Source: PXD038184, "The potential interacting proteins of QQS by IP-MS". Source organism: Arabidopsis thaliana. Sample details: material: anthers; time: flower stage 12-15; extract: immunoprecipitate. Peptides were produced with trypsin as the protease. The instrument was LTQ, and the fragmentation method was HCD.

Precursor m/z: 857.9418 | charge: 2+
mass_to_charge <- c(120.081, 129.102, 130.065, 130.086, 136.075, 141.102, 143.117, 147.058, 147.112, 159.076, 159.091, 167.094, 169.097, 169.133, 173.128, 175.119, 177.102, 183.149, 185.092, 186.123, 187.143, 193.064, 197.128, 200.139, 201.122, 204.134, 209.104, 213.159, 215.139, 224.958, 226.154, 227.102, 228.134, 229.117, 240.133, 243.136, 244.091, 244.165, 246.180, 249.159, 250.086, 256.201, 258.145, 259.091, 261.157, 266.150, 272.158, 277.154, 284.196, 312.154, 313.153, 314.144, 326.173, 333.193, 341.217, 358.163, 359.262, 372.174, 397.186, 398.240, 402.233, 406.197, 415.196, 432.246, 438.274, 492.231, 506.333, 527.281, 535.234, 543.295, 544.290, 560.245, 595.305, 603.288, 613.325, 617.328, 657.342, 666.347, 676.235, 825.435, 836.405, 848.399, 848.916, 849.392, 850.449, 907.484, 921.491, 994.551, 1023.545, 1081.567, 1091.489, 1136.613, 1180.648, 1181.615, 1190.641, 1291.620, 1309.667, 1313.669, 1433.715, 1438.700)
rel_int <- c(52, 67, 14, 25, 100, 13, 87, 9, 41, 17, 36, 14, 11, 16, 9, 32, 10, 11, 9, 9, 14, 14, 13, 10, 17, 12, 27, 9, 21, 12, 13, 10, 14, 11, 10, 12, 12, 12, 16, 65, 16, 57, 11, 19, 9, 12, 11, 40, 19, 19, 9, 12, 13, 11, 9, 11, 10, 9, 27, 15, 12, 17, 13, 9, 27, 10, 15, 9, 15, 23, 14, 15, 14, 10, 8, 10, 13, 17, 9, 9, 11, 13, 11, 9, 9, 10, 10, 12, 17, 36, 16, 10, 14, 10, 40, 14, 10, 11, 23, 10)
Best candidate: YLEEVSSC(pam)NIFIVK, probability 70%; alternatively something else, probability 30%
Neutral mass: 1713.869 Da
Fragment matches:
147.112	y_1
246.180	y_2
359.262	y_3
506.333	y_4
994.551	y_8
1081.567	y_9
1180.648	y_10
1309.667	y_11
1438.700	y_12
277.154	b_2
406.197	b_3
535.234	b_4
129.102	y_1-H2O
130.086	y_1-NH3
249.159	a_2
372.174	int(LEE)
120.081	F immonium
136.075	Y immonium